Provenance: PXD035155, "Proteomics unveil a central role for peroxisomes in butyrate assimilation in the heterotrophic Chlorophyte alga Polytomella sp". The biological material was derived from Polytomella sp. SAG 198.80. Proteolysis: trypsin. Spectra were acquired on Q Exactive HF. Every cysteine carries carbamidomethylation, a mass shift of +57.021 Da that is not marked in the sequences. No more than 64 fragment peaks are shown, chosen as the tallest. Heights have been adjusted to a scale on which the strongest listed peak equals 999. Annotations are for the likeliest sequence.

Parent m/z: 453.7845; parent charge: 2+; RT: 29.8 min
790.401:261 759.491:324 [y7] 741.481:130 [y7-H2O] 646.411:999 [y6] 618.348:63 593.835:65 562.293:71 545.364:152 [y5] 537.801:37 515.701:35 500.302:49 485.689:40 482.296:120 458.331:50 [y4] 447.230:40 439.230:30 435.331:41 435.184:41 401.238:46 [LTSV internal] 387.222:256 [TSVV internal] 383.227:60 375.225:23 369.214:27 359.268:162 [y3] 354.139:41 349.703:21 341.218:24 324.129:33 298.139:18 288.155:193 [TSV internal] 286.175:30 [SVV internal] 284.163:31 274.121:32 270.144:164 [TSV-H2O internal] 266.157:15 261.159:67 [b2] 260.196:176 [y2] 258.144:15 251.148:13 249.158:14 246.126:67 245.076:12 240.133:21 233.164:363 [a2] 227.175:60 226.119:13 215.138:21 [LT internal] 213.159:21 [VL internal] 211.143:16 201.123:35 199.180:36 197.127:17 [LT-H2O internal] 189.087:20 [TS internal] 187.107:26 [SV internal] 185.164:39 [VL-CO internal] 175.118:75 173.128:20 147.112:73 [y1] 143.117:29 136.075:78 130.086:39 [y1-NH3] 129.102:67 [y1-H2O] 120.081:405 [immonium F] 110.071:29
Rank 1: FLTSVVLK (firm, 99%)
Molecular formula: C44H75N9O11
Precursor mass error: -4.6 ppm
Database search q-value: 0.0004
From protein: Mitochondrial carrier protein (PPAR00522_LOCUS22733, A0A7S0YRZ3)
Location: 74-81
Observed mass: 905.554 Da
Order taken from the database: none